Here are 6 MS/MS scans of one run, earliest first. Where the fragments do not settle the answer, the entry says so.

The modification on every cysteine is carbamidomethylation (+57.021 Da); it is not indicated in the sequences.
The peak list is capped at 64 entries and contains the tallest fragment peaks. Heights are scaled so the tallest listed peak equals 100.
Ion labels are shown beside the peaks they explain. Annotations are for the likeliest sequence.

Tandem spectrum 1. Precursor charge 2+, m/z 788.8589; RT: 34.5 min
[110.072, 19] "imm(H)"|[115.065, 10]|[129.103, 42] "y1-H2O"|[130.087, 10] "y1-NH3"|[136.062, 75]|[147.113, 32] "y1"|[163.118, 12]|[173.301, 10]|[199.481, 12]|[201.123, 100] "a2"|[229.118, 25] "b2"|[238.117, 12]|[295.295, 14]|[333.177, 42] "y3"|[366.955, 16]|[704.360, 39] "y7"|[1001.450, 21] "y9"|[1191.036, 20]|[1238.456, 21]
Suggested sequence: DILSM(+15.99)HCSANVGEK (prob. 0.90)
Mods: oxidation on M5

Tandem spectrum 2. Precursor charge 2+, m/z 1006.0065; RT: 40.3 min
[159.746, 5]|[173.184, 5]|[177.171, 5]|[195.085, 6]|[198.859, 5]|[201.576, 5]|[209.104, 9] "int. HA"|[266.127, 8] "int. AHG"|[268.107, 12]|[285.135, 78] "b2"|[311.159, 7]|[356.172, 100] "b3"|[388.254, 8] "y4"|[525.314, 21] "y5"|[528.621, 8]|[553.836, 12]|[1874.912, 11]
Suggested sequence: FHALTSHDEITYAHGALK (prob. 0.60) / something unlisted (prob. 0.40)

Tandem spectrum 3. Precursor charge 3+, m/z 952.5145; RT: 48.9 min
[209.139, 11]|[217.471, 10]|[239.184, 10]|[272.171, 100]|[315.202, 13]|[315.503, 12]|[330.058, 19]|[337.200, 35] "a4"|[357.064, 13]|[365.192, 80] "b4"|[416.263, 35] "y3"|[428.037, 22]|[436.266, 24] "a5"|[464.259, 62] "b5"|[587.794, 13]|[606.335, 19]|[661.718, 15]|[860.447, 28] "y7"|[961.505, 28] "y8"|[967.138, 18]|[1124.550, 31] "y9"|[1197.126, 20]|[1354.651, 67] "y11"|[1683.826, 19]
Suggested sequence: VAGHVLQIGAVKAEKTEYTSIEDLQR (prob. 0.90)
Mods: none

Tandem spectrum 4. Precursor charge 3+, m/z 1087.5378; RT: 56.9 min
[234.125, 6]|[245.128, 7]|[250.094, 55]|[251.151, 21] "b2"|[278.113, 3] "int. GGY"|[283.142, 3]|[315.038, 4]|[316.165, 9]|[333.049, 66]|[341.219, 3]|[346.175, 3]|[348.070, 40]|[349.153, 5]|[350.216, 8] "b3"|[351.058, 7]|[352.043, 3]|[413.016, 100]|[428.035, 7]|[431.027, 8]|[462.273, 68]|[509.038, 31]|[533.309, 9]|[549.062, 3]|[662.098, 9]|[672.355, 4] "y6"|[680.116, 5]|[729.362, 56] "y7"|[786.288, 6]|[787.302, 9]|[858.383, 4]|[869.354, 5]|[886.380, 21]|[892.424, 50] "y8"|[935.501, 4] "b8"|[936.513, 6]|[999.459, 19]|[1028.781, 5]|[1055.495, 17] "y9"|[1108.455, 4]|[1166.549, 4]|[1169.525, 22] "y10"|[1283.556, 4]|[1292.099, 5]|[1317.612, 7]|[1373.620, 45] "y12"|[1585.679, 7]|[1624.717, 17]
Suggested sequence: IHVKPTQMIGGYAQLSYGFNYYGPTGNQR (prob. 0.90)
Mods: none

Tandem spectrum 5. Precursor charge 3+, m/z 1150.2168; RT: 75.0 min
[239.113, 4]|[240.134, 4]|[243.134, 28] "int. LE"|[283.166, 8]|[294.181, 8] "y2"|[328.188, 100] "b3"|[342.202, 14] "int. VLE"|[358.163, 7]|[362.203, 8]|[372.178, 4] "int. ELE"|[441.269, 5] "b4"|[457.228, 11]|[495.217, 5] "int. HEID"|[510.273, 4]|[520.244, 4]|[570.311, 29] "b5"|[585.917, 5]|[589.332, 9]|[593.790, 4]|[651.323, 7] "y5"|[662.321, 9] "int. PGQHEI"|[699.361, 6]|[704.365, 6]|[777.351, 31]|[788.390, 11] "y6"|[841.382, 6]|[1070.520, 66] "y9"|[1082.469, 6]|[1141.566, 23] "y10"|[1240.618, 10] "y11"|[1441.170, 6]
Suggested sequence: DIVLELEEMGFEIEASHHEVAPGQHEIDFK (prob. 0.90)
Mods: none

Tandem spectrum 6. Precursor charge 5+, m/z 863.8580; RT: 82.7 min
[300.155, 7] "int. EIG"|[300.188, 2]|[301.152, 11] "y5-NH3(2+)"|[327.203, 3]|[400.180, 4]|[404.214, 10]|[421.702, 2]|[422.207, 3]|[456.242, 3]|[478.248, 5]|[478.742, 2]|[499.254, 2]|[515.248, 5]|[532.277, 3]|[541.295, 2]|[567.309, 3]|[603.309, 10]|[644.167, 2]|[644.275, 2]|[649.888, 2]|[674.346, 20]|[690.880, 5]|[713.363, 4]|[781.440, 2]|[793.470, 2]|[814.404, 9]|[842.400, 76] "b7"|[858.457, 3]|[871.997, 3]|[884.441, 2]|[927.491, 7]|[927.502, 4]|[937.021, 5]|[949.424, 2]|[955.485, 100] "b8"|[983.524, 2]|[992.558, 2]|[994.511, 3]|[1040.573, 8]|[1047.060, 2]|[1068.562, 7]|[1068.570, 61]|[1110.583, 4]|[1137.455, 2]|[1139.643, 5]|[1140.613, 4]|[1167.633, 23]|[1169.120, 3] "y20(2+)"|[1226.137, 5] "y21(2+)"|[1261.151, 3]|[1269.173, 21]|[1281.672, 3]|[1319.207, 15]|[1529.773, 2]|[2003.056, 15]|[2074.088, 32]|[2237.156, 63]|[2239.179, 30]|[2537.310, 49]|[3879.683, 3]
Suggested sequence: LNEIEENIWIARNIRNAM(+15.99)EIGELFLVYQPIVDINTR (prob. 0.50) / something unlisted (prob. 0.50)

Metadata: Sample conditions: organism: Bacillus sp. For digestion, trypsin was used.